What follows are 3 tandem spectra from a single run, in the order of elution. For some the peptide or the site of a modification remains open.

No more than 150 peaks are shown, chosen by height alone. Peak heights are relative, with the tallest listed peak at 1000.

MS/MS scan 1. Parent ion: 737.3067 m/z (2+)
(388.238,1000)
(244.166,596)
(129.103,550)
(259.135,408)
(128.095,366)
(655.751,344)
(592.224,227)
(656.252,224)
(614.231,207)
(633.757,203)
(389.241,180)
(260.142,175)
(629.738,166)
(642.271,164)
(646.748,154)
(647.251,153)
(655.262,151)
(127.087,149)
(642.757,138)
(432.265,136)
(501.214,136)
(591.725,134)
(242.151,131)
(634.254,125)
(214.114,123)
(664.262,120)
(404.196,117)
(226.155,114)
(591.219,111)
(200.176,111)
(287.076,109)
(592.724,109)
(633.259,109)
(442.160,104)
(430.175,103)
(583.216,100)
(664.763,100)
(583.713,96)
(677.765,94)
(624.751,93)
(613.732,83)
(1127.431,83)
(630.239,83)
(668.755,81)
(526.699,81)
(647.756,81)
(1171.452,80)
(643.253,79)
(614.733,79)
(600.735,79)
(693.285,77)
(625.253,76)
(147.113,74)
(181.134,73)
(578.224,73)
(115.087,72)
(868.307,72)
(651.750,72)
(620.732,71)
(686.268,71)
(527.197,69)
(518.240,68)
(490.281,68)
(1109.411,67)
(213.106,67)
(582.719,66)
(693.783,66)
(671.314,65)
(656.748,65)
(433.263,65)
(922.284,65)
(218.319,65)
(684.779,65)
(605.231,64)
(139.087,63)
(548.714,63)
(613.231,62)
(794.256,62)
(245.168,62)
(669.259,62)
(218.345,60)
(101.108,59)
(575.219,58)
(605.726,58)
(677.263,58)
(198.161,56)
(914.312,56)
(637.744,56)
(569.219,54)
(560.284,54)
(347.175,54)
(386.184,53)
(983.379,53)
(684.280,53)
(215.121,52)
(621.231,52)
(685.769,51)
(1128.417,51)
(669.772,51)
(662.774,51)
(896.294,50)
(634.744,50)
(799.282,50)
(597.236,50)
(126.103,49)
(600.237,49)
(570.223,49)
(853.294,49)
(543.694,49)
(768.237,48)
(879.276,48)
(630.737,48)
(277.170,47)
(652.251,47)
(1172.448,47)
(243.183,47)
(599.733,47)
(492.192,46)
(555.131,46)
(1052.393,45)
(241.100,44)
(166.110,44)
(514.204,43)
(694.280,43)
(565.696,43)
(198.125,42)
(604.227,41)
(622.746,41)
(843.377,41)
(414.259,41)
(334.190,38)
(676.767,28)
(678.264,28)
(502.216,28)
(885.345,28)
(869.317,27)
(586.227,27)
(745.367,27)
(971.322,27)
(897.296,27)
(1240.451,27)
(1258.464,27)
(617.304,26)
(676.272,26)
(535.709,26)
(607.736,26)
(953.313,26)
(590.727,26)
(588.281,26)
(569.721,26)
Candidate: KMTVTDQVNC[+57.0215]PK + an iron(III) ion in place of three protons (+52.911 Da) (site open) 40%
Precursor neutral mass: 1472.599 Da
Peak identities:
- 101.108: a1+
- 129.103: y1-H2O+
- 147.113: y1+
- 226.155: y2-H2O+
- 244.166: y2+
- 245.168: y2+ iso1
- 260.142: b2+
- 386.184: y3-H2O+
- 404.196: y3+
- 501.214: y4-NH3+
- 502.216: y4-NH3+ iso1
- 518.240: y4+
- 535.709: b9++
- 607.736: y10++
- 617.304: y5+
- 745.367: y6+

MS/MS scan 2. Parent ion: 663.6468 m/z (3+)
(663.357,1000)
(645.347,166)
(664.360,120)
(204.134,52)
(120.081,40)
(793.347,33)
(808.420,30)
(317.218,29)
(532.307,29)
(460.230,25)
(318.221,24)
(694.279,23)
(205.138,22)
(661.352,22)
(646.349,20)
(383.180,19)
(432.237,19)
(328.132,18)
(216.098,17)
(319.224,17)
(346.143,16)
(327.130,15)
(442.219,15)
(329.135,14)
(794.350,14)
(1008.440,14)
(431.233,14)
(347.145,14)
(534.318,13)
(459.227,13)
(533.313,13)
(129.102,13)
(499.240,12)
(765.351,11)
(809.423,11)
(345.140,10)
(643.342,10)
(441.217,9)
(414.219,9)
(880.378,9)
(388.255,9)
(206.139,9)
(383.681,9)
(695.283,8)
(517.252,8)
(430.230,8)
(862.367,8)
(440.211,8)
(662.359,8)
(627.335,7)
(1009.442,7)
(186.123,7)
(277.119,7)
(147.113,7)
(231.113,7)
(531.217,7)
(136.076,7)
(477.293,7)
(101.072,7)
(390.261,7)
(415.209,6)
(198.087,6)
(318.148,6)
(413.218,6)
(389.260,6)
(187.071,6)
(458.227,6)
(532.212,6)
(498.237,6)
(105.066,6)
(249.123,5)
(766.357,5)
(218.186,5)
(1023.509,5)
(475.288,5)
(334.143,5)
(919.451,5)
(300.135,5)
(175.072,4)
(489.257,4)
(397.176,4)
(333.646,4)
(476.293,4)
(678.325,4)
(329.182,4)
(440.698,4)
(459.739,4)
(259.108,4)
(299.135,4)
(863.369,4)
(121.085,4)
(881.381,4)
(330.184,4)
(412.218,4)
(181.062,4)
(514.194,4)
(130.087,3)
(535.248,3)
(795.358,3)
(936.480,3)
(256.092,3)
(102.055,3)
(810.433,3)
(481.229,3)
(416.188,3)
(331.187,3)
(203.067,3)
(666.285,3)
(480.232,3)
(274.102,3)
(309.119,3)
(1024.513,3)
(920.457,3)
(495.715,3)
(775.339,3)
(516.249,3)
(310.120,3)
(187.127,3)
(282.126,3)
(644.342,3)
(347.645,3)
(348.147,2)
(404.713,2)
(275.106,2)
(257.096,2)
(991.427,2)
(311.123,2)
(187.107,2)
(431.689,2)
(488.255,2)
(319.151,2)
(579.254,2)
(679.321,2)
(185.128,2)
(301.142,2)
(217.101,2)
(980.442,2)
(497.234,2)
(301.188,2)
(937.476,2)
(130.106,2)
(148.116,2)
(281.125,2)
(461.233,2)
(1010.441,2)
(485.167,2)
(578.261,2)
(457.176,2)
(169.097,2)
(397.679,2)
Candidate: not identified
Precursor neutral mass: 1987.919 Da

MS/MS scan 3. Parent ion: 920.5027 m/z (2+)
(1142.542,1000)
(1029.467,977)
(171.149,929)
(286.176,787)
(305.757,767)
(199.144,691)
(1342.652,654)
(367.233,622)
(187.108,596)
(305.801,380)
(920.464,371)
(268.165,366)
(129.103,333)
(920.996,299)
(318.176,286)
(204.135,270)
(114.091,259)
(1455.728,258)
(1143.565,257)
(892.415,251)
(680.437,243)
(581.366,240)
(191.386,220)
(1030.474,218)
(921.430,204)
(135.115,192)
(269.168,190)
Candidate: VVSVLTVLHQDW[+31.9898]LNGK 85%
Explained intensity: 74%; Precursor neutral mass: 1838.991 Da
Peak identities:
- 129.103: y1-H2O+
- 171.149: a2+
- 187.108: y2-NH3+
- 199.144: b2+
- 204.135: y2+
- 268.165: b3-H2O+
- 286.176: b3+
- 318.176: y3+
- 367.233: b4-H2O+
- 581.366: b6-H2O+
- 680.437: b7-H2O+
- 892.415: y7+
- 1029.467: y8+
- 1030.474: y8+ iso1
- 1142.542: y9+
- 1342.652: y11+
- 1455.728: y12+

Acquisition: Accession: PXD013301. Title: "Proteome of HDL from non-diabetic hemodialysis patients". In terms of species, the sample is from Homo sapiens. The study characterises the protein composition of HDL particles isolated from plasma of non-diabetic hemodialysis patients and compares it with HDL from healthy potential kidney donors. Label-free quantification identifies HDL proteins that are more or less abundant in hemodialysis patients. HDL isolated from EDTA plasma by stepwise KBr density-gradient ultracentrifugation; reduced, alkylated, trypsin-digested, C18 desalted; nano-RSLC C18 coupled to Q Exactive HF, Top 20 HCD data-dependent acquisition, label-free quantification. Sample conditions: material: HDL from plasma; clinical group: healthy control (potential kidney donor). The peptides result from digestion with trypsin.